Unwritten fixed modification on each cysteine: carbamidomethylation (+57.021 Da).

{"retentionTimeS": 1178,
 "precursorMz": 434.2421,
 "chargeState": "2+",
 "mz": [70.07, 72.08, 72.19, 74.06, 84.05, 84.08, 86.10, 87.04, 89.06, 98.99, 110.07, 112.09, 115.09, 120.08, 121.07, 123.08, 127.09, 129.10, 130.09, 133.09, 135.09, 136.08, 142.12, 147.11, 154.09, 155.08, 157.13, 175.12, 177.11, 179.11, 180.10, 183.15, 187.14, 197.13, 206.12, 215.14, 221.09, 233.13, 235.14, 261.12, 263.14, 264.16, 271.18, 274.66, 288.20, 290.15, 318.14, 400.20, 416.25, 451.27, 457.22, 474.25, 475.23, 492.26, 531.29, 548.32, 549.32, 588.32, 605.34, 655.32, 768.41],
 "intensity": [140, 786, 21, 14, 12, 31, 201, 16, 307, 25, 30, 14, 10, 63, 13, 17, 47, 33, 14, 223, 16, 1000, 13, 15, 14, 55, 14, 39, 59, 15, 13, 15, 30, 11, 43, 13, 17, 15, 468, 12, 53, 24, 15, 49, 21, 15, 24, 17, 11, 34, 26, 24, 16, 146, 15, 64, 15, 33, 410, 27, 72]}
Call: VYGPYRL [firm, 98%]
PTMs: none
Mass error: +5.3 ppm
Share of listed intensity explained: 71%
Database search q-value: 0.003
Peptide ends: one end was not made by the enzyme
Marked peaks:
- 70.07: imm. P
- 72.08: imm. V
- 86.10: imm. L/I
- 112.09: imm. R-NH3
- 127.09: internal-GP-CO
- 136.08: imm. Y
- 155.08: internal-GP
- 221.09: internal-YG
- 233.13: internal-PY-CO
- 235.14: a2
- 261.12: internal-PY
- 263.14: b2
- 271.18: y2-NH3
- 274.66: y4^2+
- 288.20: y2
- 318.14: internal-YGP
- 451.27: y3
- 474.25: internal-GPYR
- 531.29: y4-NH3
- 548.32: y4
- 588.32: y5-NH3
- 605.34: y5
- 768.41: y6

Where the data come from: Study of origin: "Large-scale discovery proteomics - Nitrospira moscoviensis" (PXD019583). Sample source (organism): Nitrospira moscoviensis. Sample details: strain: M-1; genome: NZ_CP011801.1; material: cells; medium: NOB mineral salts medium with nitrite; setting: membrane bioreactor, steady state; extract: membrane protein fraction (DDM solubilised). The proteins underwent trypsin digestion. The data come from Q Exactive.